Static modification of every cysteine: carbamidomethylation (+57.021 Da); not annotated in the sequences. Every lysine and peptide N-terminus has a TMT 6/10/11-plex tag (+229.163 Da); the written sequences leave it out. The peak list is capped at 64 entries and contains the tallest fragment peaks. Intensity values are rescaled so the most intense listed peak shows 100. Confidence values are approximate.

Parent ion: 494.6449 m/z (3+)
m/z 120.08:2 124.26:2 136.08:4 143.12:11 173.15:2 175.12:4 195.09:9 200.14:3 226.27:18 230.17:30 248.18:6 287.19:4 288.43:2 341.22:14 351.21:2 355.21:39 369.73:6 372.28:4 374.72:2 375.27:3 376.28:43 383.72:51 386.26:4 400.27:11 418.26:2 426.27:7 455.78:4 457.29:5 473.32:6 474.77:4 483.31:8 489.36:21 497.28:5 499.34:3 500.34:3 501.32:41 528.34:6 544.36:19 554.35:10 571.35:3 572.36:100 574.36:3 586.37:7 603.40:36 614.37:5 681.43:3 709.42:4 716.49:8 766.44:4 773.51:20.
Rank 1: GLTAHGINIK - almost certain
Modified residues: only the fixed ones
Elemental formula: C61[13C]8H118N16[15N]2O17
Intensity explained: 82%
Bonds covered: 9 of 9
Protein: Probable cysteine--tRNA ligase, mitochondrial (CARS2, Q9HA77)
Organism: Homo sapiens
Order not fixed by the main ion series: none
Annotated peaks:
mz,ion
376.28,y1
489.36,y2
603.40,y3
716.49,y4
773.51,y5
455.78,y6++
287.19,b1
400.27,b2
501.32,b3
572.36,b4
709.42,b5
355.21,b5++
766.44,b6
383.72,b6++
497.28,b8++
586.37,y3-NH3
483.31,b3-H2O
554.35,b4-H2O
374.72,b6-H2O++
372.28,a2
473.32,a3
544.36,a4
681.43,a5
195.09,int. HG
341.22,int. INI
230.17,intact tag

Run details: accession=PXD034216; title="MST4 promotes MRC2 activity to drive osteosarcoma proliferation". Organism: Homo sapiens. Experimental condition: strain: SaOS-2; material: osteosarcoma cells; tmt mix: MST4 overexpression and empty vector control, three replicates each. The digesting enzyme was trypsin. Fragmentation by HCD; spectra measured on Orbitrap Fusion.